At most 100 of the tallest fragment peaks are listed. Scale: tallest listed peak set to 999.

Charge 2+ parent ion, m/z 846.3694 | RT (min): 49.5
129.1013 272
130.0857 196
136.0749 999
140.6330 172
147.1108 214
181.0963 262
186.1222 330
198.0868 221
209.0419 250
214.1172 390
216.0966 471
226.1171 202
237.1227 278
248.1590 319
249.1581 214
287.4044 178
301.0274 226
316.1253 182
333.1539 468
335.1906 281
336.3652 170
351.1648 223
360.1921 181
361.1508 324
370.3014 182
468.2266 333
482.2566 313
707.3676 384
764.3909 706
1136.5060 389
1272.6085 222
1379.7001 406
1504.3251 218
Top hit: GGTYLC[+57.0215]M[+15.9949]EGPQFSTK (prob. 99%)
Modified residues: carbamidomethylation on C6 and oxidation on M7
Theoretical neutral mass: 1690.7331 Da
Bonds covered: 7 of 14
Species: Nitrospira moscoviensis
Observed mass: 1690.724 Da
Stretches of unproven order: G1-T3, Y4-E8, P10-Q11
Marked peaks:
y1 147.11
y2 248.16
y3 335.19
y4 482.26
y6 707.37
y7 764.39
b3 216.10
y1-H2O 129.10
y1-NH3 130.09
b3-H2O 198.09
b4-H2O 361.15
internal PQ 226.12
immonium Y 136.07

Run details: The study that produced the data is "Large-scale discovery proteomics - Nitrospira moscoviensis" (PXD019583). Species: Nitrospira moscoviensis. Sample conditions: run type: fraction series; strain: M-1; genome: NZ_CP011801.1; material: cells; medium: NOB mineral salts medium with nitrite; setting: membrane bioreactor, steady state; extract: soluble protein fraction, high pH reversed-phase fractionated; fraction: high pH fraction 4. Enzyme: trypsin. Measurements were performed with Q Exactive as the instrument.